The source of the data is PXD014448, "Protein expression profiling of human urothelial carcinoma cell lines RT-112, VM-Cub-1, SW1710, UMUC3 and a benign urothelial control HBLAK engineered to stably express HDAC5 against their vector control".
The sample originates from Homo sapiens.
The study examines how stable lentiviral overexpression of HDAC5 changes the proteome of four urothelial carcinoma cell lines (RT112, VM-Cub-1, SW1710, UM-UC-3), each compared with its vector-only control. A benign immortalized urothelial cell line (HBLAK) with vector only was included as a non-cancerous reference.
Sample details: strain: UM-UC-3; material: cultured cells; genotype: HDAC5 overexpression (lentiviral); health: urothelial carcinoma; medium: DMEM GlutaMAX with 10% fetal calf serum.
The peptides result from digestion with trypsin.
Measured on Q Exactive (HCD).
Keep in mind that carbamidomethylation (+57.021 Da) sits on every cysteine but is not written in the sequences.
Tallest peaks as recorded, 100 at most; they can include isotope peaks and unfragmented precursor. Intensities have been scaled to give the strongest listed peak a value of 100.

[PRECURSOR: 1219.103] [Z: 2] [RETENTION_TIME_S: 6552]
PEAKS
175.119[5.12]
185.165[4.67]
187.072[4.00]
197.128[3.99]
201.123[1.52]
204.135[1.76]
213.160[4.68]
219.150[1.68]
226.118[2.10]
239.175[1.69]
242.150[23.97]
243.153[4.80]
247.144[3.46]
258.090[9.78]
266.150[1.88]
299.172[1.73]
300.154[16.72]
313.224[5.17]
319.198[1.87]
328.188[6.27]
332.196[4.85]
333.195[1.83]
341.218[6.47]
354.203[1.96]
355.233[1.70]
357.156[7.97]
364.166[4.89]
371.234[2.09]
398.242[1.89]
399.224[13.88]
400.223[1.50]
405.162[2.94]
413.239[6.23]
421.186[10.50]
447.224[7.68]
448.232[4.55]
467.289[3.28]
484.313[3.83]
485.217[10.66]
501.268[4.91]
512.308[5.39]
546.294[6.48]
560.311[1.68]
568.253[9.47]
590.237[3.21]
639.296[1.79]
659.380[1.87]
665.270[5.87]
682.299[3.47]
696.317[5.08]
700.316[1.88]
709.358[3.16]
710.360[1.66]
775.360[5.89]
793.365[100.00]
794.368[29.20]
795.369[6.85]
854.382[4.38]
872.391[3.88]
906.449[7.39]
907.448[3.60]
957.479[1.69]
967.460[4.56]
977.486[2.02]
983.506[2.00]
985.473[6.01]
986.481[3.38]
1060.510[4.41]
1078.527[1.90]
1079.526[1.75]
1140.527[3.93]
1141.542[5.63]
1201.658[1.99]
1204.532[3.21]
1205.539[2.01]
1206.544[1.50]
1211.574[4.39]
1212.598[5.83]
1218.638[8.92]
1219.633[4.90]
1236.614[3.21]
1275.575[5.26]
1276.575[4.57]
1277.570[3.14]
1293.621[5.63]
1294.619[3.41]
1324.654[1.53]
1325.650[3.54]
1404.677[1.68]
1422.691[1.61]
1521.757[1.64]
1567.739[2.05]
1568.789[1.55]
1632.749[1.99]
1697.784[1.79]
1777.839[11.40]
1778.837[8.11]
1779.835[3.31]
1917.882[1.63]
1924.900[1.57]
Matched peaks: 185.17: a2 | 187.07: internal DA | 204.14: y2 | 213.16: b2 | 226.12: internal PGA | 258.09: internal PC | 300.15: internal LDA | 328.19: b3 | 332.20: internal ALF | 357.16: internal PCV | 364.17: y3 | 399.22: b4 | 405.16: internal FPC | 413.24: internal LDAL | 421.19: y4 | 447.22: internal DALF | 448.23: internal DALF isotope | 484.31: a5 | 485.22: internal PCVQ | 512.31: b5 | 568.25: y5 | 590.24: internal PGAFGC | 639.30: y6 | 659.38: b6 | 696.32: y7 | 793.37: y8 | 794.37: y8 isotope | 795.37: y8 2nd isotope | 906.45: y9 | 907.45: y9 isotope | 977.49: y10 | 1060.51: y11-H2O | 1078.53: y11 | 1079.53: y11 isotope | 1236.61: y13 | 1293.62: y14 | 1294.62: y14 isotope | 1404.68: y15-NH3 | 1777.84: y18 | 1778.84: y18 isotope | 1779.84: y18 2nd isotope | 1924.90: y19
Match: VLDALFPCVQGGTTAIPGAFGCGK with an M+1 precursor - very likely, 90%
Molecular formula: C108H170N28O32S2
Calculated monoisotopic mass: 2435.1977 Da
Matched intensity: 62%
Backbone bonds with an ion: 17 of 23
Taxon: Homo sapiens
Precursor neutral mass: 2436.191 Da (M+1 peak)